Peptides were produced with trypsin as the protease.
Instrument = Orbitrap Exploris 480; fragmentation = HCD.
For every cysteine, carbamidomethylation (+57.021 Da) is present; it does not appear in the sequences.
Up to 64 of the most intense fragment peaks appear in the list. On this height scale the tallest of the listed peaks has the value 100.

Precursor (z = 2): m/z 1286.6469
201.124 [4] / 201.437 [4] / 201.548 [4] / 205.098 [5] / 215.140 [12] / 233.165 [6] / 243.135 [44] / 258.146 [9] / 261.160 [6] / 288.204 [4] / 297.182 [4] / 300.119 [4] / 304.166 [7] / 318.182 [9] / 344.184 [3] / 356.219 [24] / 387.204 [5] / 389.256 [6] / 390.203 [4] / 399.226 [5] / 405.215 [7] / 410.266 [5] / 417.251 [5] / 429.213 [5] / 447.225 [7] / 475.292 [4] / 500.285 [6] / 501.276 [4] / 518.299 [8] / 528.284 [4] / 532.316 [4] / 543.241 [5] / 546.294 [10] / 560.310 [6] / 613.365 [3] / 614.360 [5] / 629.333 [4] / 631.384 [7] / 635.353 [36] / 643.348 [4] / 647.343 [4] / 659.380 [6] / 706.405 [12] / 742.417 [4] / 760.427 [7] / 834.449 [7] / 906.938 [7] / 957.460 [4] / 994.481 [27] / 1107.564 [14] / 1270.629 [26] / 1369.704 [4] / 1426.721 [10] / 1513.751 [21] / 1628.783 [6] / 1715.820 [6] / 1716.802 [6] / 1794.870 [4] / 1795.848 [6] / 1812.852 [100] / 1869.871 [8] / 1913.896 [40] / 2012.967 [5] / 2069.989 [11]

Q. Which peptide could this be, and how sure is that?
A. LELFGVTPSDSGVYICQAPSYLR
How sure: 99%

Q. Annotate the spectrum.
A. 201.12 [internal VT], 205.10 [internal FG], 215.14 [a2], 233.17 [internal LF-CO], 243.14 [b2], 258.15 [internal GVT], 261.16 [internal LF], 288.20 [y2], 300.12 [internal PSD], 304.17 [internal FGV], 318.18 [internal LFG], 356.22 [b3], 390.20 [internal ELF], 405.22 [internal FGVT], 417.25 [internal LFGV], 447.23 [internal ELFG], 532.32 [a5], 543.24 [internal PSDSGV], 560.31 [b5], 631.38 [a6], 635.35 [y5], 659.38 [b6], 742.42 [b7-H2O], 760.43 [b7], 834.45 [y7], 906.94 [y16²⁺], 957.46 [y17²⁺], 994.48 [y8], 1107.56 [y9], 1270.63 [y10], 1369.70 [y11], 1426.72 [y12], 1513.75 [y13], 1628.78 [y14], 1715.82 [y15], 1795.85 [y16-NH3], 1812.85 [y16], 2012.97 [y18], 2069.99 [y19]